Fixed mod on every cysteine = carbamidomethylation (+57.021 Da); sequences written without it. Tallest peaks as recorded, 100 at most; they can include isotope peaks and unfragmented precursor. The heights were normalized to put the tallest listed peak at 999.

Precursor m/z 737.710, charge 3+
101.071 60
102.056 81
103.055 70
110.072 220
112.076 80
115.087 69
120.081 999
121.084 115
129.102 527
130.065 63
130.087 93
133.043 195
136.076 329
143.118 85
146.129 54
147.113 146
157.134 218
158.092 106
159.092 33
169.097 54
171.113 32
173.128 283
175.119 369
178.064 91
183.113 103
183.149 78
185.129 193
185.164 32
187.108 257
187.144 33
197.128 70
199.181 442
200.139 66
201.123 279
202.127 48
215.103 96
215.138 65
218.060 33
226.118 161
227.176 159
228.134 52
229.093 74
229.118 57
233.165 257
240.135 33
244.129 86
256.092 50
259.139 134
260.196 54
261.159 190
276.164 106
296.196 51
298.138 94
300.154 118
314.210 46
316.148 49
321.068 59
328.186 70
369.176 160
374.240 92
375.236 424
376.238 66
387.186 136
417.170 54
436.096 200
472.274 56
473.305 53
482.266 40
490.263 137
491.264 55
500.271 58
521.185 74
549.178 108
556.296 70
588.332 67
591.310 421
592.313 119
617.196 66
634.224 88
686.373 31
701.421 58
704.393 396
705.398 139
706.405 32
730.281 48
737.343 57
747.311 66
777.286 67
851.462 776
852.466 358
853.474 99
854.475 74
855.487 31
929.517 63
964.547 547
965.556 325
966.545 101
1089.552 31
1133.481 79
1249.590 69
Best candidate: IADSIGCSTNNILFLTDVTR isolated at M+1 (90%)
Elemental formula: C94H156N26O33S; Monoisotopic mass: 2209.1049 Da; Explained intensity: 70%; Cleavages seen: 13 of 19; Protein match: Enolase-phosphatase E1 (ENOPH1, Q9UHY7); Location: 196-215; Residues the ladder does not order: I1-A2, G6-N11
Fragment matches: Imm-F = 120.081; y7 = 851.462; y8 = 964.547; int IL-CO = 199.181; y3 = 375.236; y5 = 591.310; y6 = 704.393; y1 = 175.119; y7 isotope = 852.466; y8 isotope = 965.556; int SI-CO = 173.128; int SI = 201.123; int DV-CO = 187.108; int LF-CO = 233.165; a2 = 157.134; Imm-C(cam) = 133.043; b2 = 185.129; int LF = 261.159; b4-H2O = 369.176; int IL = 227.176; y6 isotope = 705.398; y4 = 490.263; b4 = 387.186; y2-NH3 = 259.139; y5 isotope = 592.313; b3 = 300.154; Imm-F isotope = 121.084; y2 = 276.164; y1-NH3 = 158.092; int SI-H2O = 183.113; y7 2nd isotope = 853.474; int DV = 215.103; int DSI-H2O = 298.138; int IG-CO = 143.118; b11 = 1133.481; y7 3rd isotope = 854.475; int NN = 229.093; int LT-H2O = 197.128; int NI-CO = 200.139; y3 isotope = 376.238; int LT = 215.138; b5 = 500.271; a5 = 472.274; y4 isotope = 491.264; int STNN = 417.170; int NI = 228.134; int DSI = 316.148; int SI isotope = 202.127; b5-H2O = 482.266; int LT-CO = 187.144; int GC = 218.060; int IG = 171.113; y6 2nd isotope = 706.405

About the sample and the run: Taxonomy: Homo sapiens. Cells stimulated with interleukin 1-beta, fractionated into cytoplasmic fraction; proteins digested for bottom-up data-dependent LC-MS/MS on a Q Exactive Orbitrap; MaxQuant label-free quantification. Sample details: strain: HUVEC (primary human umbilical vein endothelial cells); material: endothelial cells; treatment: interleukin 1-beta; extract: cytoplasmic fraction; method: Q Exactive, data-dependent acquisition, label-free. Proteins were digested with trypsin. Which fragmentation method? HCD.